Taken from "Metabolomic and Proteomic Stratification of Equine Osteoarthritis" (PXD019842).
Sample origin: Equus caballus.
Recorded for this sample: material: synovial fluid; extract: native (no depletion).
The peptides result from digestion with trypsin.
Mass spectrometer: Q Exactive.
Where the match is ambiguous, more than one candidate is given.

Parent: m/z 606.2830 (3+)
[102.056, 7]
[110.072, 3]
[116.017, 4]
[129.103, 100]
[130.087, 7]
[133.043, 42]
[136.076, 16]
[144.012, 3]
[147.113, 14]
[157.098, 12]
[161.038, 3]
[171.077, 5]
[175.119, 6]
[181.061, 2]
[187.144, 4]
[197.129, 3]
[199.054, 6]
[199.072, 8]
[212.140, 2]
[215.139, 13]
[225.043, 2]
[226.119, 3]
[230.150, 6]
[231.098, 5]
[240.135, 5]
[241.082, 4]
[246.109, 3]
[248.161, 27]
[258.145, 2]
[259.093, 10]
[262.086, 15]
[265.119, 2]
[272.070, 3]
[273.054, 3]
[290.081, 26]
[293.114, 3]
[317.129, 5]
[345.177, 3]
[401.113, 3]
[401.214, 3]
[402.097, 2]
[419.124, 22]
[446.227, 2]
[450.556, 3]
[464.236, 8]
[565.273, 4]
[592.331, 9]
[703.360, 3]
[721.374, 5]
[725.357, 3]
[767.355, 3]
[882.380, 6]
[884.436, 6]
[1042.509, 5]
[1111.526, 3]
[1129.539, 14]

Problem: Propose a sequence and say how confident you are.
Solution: GVC[Carbamidomethyl]EEISGTYEKTDTK 99%

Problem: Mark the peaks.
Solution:
m/z 102.056: imm E
m/z 129.103: a2
m/z 130.087: y1-NH3
m/z 133.043: imm C(cam)
m/z 136.076: imm Y
m/z 147.113: y1
m/z 157.098: b2
m/z 230.150: y2-H2O
m/z 231.098: int(EE-CO)
m/z 240.135: int(EK-H2O)
m/z 241.082: int(EE-H2O)
m/z 246.109: int(SGT)
m/z 248.161: y2
m/z 258.145: int(EK)
m/z 259.093: int(EE)
m/z 262.086: int(C[Carbamidomethyl]E-CO)
m/z 265.119: int(TY)
m/z 272.070: int(C[Carbamidomethyl]E-H2O)
m/z 290.081: int(C[Carbamidomethyl]E)
m/z 293.114: int(YE)
m/z 317.129: b3
m/z 345.177: y3-H2O
m/z 401.113: int(C[Carbamidomethyl]EE-H2O)
m/z 419.124: int(C[Carbamidomethyl]EE)
m/z 446.227: y4-H2O
m/z 464.236: y4
m/z 565.273: y10^2+
m/z 592.331: y5
m/z 703.360: y6-H2O
m/z 721.374: y6
m/z 884.436: y7
m/z 1042.509: y9
m/z 1111.526: y10-H2O
m/z 1129.539: y10